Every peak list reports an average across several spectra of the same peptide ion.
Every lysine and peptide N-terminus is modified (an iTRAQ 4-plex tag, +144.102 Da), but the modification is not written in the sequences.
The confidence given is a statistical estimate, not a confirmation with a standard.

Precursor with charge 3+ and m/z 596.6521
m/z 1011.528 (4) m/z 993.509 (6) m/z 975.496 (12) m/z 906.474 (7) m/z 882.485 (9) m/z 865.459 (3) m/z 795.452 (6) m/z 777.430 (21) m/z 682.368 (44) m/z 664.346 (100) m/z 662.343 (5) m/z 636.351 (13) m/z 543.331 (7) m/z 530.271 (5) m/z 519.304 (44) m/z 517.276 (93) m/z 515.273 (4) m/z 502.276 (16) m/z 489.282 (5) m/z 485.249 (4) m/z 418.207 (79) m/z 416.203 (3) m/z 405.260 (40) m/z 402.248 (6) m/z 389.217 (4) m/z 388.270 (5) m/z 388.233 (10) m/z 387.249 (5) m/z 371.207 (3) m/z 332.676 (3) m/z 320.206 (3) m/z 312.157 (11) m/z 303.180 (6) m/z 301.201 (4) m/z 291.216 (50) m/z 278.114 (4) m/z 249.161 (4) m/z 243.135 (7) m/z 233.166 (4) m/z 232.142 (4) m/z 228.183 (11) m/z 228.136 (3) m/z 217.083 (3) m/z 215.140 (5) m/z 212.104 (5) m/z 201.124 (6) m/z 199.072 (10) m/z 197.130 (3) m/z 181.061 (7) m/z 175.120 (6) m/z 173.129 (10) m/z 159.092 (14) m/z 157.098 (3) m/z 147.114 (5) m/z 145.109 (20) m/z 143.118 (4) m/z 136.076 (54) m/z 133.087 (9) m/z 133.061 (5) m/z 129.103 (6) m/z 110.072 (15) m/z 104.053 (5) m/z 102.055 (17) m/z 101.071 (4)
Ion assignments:
102.055 → imm(E)
136.076 → imm(Y)
145.109 → intact tag
173.129 → internal-SL-28
199.072 → internal-ES-18
201.124 → internal-SL
215.140 → internal-IE-28
217.083 → internal-ES
232.142 → b(1)
243.135 → internal-IE
278.114 → internal-YN
291.216 → y(1)
303.180 → b(2)
387.249 → y(2)-18
388.233 → y(2)-17
405.260 → y(2)
418.207 → b(3)
489.282 → a(4)
502.276 → y(3)-17
517.276 → b(4)
519.304 → y(3)
636.351 → y(9)^2
664.346 → b(5)
682.368 → y(4)
777.430 → b(6)
795.452 → y(5)
865.459 → y(6)-17
882.485 → y(6)
906.474 → b(7)
975.496 → b(8)-18
993.509 → b(8)
1011.528 → y(7)
Suggested sequence: SADVFIESLYNNK
Confidence: 0.99
Alternative assignments: none found
Formula: C75[13C]6H126N18[15N]2O25
Calculated mass: 1786.9345 Da
Matched intensity: 80%
Cleavages seen: 12 of 12
Order not shown by the fragments: none

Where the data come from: Organism(s): Plasmodium falciparum. The technique used to fragment the peptides was HCD.